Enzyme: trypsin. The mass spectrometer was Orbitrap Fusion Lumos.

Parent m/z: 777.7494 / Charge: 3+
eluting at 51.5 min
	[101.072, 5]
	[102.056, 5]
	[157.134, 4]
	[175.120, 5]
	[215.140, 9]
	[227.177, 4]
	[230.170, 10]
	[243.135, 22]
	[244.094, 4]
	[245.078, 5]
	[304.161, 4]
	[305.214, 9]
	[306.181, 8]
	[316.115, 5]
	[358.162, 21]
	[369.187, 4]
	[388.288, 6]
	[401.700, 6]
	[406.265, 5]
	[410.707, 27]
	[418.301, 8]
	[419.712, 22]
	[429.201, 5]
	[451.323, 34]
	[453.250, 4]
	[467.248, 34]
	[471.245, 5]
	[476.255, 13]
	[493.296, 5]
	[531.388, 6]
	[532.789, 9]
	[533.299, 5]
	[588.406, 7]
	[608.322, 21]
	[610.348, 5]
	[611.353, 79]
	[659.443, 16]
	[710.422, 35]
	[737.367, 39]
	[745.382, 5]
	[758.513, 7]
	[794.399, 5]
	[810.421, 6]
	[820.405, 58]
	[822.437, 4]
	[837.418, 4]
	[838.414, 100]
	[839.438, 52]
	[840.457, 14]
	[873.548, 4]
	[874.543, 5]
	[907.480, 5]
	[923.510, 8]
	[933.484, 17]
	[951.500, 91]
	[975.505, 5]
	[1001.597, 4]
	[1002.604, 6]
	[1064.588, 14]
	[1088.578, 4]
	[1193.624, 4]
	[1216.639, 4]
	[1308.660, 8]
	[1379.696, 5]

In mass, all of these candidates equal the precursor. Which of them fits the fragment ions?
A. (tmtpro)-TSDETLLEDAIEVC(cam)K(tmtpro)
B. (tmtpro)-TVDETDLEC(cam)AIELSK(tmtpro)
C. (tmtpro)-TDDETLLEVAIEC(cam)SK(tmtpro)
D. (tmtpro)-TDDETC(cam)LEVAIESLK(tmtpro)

Final answer: A, (tmtpro)-TSDETLLEDAIEVC(cam)K(tmtpro). The b and y ions that match come to 14 for A, 2 for B, 2 for C and 2 for D.

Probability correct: 99%
Ion assignments: Imm-E 102.056, int(TL) 215.140, int(LL) 227.177, int(LE) 243.135, int(DE) 245.078, whole tag 305.214, y2^2 306.181, int(EDA) 316.115, int(LED) 358.162, b1 406.265, int(LEDA) 429.201, y1 451.323, int(LLED) 471.245, b2 493.296, b3 608.322, y2 611.353, y3 710.422, b4 737.367, a5 810.421, b5-H2O 820.405, y4-NH3 822.437, b5 838.414, a6 923.510, b6-H2O 933.484, b6 951.500, b7 1064.588, b8 1193.624, b9 1308.660, b10 1379.696
Further peaks fit a co-eluting peptide: (tmtpro)-IIGAVDQIQLTQAQLEER, 3+, precursor 777.11. Ions: y1 175.120, y2 304.161, b2 531.388, b3 588.406, b4 659.443, y6 745.382, b5 758.513, b7 1001.597